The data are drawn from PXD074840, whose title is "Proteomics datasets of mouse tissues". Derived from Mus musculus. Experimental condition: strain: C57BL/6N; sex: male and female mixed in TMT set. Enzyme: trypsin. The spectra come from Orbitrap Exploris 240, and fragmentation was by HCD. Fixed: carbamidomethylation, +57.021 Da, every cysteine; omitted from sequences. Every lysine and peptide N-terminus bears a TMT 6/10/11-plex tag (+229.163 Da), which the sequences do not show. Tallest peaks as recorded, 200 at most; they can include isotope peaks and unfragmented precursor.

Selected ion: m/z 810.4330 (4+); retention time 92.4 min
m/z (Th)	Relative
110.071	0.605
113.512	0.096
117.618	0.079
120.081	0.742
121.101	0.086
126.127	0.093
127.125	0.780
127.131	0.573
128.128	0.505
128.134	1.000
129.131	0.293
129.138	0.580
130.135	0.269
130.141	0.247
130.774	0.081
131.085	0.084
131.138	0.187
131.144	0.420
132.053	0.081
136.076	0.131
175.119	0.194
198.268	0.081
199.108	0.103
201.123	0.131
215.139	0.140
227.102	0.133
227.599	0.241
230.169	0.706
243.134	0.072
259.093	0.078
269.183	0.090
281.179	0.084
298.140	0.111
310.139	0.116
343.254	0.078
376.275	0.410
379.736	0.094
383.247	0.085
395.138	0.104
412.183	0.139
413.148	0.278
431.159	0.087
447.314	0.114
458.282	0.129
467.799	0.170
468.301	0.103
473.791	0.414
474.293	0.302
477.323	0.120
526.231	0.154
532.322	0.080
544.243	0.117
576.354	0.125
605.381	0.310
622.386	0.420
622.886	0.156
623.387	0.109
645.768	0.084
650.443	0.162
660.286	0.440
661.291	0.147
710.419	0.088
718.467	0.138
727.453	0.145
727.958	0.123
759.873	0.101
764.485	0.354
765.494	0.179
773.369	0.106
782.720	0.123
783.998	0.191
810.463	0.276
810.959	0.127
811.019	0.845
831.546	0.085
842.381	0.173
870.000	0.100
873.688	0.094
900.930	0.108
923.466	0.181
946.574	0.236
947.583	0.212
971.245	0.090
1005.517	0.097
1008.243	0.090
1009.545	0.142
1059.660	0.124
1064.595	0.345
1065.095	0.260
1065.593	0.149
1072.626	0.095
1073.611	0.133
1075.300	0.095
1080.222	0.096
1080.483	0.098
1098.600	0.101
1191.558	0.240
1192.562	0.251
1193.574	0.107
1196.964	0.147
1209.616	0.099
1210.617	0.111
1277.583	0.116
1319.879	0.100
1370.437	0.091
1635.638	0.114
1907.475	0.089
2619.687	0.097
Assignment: LPPLNIGEVLTLPEANFPSFSLPNCNR, probability 0.90
Modified residues: only the fixed ones | Mass error: -0.9 ppm | Bonds covered: 7 of 26 | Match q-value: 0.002 | Source protein: Histidine-rich glycoprotein (Hrg, Q9ESB3) | Species: Mus musculus | Stretches of unproven order: P2-L4, I6-F17, P18-S21, P23-N26
Peak annotations: 175.119 = y1, 660.286 = y5, 773.369 = y6, 1191.558 = y10, 343.254 = b1, 650.443 = b4, 764.485 = b5, 120.081 = immonium F, 230.169 = tag ion, 126.127 = tag reporter, 127.125 = tag reporter, 127.131 = tag reporter, 128.128 = tag reporter, 128.134 = tag reporter, 129.131 = tag reporter, 129.138 = tag reporter, 130.135 = tag reporter, 130.141 = tag reporter, 131.138 = tag reporter, 131.144 = tag reporter, 661.291 = y5 iso1, 765.494 = b5 iso1, 1192.562 = y10 iso1, 1193.574 = y10 iso2